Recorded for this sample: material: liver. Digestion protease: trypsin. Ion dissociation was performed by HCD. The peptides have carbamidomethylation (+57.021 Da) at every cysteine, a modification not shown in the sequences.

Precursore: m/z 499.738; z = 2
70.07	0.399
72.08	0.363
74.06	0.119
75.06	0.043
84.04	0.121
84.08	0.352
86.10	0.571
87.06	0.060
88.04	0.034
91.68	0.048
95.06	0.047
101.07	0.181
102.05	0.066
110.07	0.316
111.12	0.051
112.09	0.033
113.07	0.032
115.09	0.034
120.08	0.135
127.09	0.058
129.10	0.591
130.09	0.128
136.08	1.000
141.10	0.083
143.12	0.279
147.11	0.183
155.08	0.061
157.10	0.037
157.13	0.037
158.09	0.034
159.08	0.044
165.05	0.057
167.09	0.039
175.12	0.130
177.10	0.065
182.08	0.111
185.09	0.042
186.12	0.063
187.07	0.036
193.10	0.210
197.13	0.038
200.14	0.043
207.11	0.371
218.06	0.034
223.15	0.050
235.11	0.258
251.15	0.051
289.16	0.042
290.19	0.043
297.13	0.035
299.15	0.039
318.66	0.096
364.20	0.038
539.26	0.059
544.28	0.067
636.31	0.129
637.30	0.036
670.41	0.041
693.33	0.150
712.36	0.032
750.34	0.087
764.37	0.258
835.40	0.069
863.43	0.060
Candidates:
1. YAAGPSYGGR: 99%
PTMs: none; Share of listed intensity explained: 36%; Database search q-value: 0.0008; Measured neutral mass: 997.461 Da; Cleavage: one end was not made by the enzyme; Residues whose order the peaks leave open: S6-Y7
Peak annotations:
70.07	0.399 [immonium P]
72.08	0.363 [unknown]
74.06	0.119 [unknown]
75.06	0.043 [unknown]
84.04	0.121 [unknown]
84.08	0.352 [unknown]
86.10	0.571 [unknown]
87.06	0.060 [unknown]
88.04	0.034 [unknown]
91.68	0.048 [unknown]
95.06	0.047 [unknown]
101.07	0.181 [unknown]
102.05	0.066 [unknown]
110.07	0.316 [unknown]
111.12	0.051 [unknown]
112.09	0.033 [immonium R-NH3]
113.07	0.032 [unknown]
115.09	0.034 [unknown]
120.08	0.135 [unknown]
127.09	0.058 [unknown]
129.10	0.591 [unknown]
130.09	0.128 [unknown]
136.08	1.000 [immonium Y]
141.10	0.083 [unknown]
143.12	0.279 [unknown]
147.11	0.183 [unknown]
155.08	0.061 [unknown]
157.10	0.037 [unknown]
157.13	0.037 [unknown]
158.09	0.034 [y1-NH3]
159.08	0.044 [unknown]
165.05	0.057 [unknown]
167.09	0.039 [unknown]
175.12	0.130 [y1]
177.10	0.065 [unknown]
182.08	0.111 [unknown]
185.09	0.042 [unknown]
186.12	0.063 [unknown]
187.07	0.036 [unknown]
193.10	0.210 [unknown]
197.13	0.038 [unknown]
200.14	0.043 [unknown]
207.11	0.371 [a2]
218.06	0.034 [unknown]
223.15	0.050 [unknown]
235.11	0.258 [b2]
251.15	0.051 [unknown]
289.16	0.042 [y3]
290.19	0.043 [unknown]
297.13	0.035 [unknown]
299.15	0.039 [unknown]
318.66	0.096 [y6++]
364.20	0.038 [unknown]
539.26	0.059 [y5]
544.28	0.067 [unknown]
636.31	0.129 [y6]
637.30	0.036 [unknown]
670.41	0.041 [unknown]
693.33	0.150 [y7]
712.36	0.032 [unknown]
750.34	0.087 [unknown]
764.37	0.258 [y8]
835.40	0.069 [y9]
863.43	0.060 [unknown]